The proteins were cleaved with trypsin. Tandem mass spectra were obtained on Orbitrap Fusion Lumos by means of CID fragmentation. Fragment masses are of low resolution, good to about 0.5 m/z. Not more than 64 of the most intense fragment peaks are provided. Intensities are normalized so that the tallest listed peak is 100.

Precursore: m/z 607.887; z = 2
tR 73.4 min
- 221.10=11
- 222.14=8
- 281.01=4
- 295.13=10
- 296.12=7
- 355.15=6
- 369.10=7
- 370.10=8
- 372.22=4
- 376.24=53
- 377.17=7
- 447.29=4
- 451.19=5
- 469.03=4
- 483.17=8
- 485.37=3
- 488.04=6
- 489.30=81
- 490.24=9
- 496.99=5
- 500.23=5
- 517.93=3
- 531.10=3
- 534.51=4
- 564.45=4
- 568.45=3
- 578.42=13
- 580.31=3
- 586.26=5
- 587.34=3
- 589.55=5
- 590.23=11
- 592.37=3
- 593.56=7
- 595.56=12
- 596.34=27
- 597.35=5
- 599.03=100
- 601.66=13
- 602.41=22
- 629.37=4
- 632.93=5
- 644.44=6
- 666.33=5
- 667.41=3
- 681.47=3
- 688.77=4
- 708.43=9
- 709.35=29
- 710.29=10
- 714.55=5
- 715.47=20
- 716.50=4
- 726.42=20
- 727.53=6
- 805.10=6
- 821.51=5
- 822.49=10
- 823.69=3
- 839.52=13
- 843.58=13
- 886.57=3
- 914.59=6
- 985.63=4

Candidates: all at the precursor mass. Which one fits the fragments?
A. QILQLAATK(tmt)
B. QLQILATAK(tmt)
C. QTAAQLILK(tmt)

Chosen: C (QTAAQLILK(tmt)). Compare the matched b and y ions: 6 for A, 7 for B and 11 for C.

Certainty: 99%
Explained peaks: 355.15 = b4-17, 372.22 = b4, 376.24 = y1, 377.17 = y1+i, 483.17 = b5-17, 489.30 = y2, 490.24 = y2+i, 500.23 = b5, 596.34 = b6-17, 597.35 = b6-17+i, 599.03 = precursor-18(2+), 602.41 = y3, 708.43 = b7-18, 709.35 = b7-17, 710.29 = b7-17+i, 715.47 = y4, 716.50 = y4+i, 726.42 = b7, 727.53 = b7+i, 821.51 = b8-18, 822.49 = b8-17, 839.52 = b8, 843.58 = y5, 914.59 = y6, 985.63 = y7